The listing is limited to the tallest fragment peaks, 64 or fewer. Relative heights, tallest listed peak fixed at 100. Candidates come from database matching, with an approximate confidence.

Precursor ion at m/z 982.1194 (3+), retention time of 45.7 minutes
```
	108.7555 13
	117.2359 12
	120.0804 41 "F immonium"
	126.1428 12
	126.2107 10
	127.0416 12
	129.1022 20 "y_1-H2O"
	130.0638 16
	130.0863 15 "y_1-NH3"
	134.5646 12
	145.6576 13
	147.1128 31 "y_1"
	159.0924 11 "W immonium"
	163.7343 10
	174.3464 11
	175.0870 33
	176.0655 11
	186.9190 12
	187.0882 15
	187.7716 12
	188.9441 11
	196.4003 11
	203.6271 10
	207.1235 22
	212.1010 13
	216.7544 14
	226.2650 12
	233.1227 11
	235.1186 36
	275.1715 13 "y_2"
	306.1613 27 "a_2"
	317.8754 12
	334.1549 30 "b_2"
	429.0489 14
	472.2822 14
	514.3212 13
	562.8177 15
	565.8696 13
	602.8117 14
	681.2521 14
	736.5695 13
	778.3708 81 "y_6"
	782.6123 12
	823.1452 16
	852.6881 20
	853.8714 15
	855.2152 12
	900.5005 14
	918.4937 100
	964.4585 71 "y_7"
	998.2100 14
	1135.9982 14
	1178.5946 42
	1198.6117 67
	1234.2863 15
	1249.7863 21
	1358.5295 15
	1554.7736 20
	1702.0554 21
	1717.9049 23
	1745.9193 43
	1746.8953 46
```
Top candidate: FWANFARNGNPN[+0.9840]GEGLPHWPEYNQK [doubtful] / FWANFARN[+0.9840]GNPNGEGLPHWPEYNQK [doubtful]

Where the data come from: Derived from Homo sapiens. The proteins were cleaved with trypsin. These are HCD spectra.